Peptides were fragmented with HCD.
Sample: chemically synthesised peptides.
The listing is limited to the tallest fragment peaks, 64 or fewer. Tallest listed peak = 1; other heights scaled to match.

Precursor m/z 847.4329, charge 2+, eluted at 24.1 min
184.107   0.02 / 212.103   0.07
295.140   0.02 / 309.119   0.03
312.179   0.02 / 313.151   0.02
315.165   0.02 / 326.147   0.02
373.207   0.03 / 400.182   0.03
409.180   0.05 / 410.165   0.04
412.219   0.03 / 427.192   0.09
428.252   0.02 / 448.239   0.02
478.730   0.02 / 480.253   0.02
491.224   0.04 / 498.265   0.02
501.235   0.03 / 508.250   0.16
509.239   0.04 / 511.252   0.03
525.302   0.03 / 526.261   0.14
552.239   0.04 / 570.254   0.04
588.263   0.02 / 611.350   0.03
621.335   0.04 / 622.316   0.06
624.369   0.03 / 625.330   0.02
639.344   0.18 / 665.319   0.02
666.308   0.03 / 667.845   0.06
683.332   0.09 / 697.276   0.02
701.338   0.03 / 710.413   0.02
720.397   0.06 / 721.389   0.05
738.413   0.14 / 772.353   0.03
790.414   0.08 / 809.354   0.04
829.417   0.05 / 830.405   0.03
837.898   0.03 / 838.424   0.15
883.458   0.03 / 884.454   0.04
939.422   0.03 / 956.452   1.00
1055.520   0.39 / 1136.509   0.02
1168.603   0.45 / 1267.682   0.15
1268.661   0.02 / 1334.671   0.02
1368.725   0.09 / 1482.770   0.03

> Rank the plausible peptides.
- NPNTVIVPTSSSGQHR (99%)

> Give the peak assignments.
a2 at 184.11 | b2 at 212.10 | PNT-H2O internal at 295.14 | b3-NH3 at 309.12 | y2 at 312.18 | PNT internal at 313.15 | NTV internal at 315.17 | b3 at 326.15 | b4-H2O at 409.18 | b4-NH3 at 410.17 | PNTV internal at 412.22 | b4 at 427.19 | NTVI internal at 428.25 | y9++ at 478.73 | a5 at 498.27 | b5-H2O at 508.25 | b5-NH3 at 509.24 | PNTVI internal at 525.30 | b5 at 526.26 | a6 at 611.35 | b6-H2O at 621.34 | b6-NH3 at 622.32 | PNTVIV internal at 624.37 | y12-H2O++ at 625.33 | b6 at 639.34 | b7-H2O at 720.40 | b7-NH3 at 721.39 | b7 at 738.41 | y15++ at 790.41 | p-H2O++ at 838.42 | y9-NH3 at 939.42 | y9 at 956.45 | y10 at 1055.52 | y11 at 1168.60 | y12 at 1267.68 | y13 at 1368.73 | y14 at 1482.77

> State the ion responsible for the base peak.
What appears at m/z 956.452 is y9, namely the last 9 residues (PTSSSGQHR), charge 1+.

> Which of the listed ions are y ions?
y2, y9, y10, y11, y12, y13, y14 and y15.

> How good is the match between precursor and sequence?
Theory gives m/z 847.4344; the error is then -1.8 ppm.

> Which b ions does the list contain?
b2, b3, b4, b5, b6 and b7.